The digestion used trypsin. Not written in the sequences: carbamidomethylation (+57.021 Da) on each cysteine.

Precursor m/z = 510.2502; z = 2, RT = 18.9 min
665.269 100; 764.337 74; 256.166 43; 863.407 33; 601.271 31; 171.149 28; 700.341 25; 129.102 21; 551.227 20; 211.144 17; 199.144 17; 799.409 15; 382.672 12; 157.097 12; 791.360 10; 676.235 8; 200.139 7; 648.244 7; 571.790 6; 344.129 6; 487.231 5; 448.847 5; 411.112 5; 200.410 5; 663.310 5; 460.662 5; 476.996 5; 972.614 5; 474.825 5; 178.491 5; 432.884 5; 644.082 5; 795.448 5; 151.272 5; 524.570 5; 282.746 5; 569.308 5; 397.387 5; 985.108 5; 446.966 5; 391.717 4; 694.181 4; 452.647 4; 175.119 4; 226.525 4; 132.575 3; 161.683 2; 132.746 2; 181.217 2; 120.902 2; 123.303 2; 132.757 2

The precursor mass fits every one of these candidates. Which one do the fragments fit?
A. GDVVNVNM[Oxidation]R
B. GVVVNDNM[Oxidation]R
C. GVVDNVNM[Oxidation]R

B; GVVVNDNM[Oxidation]R. Count of matched b and y ions: 1 for A, 8 for B and 6 for C.

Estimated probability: 99%
Peaks accounted for: 665.269 (y5), 764.337 (y6), 256.166 (b3), 863.407 (y7), 601.271 (y5-CH4SO), 171.149 (internal VV-CO), 700.341 (y6-CH4SO), 129.102 (a2), 551.227 (y4), 199.144 (internal VV), 799.409 (y7-CH4SO), 382.672 (y6++), 157.097 (b2), 648.244 (y5-NH3), 175.119 (y1)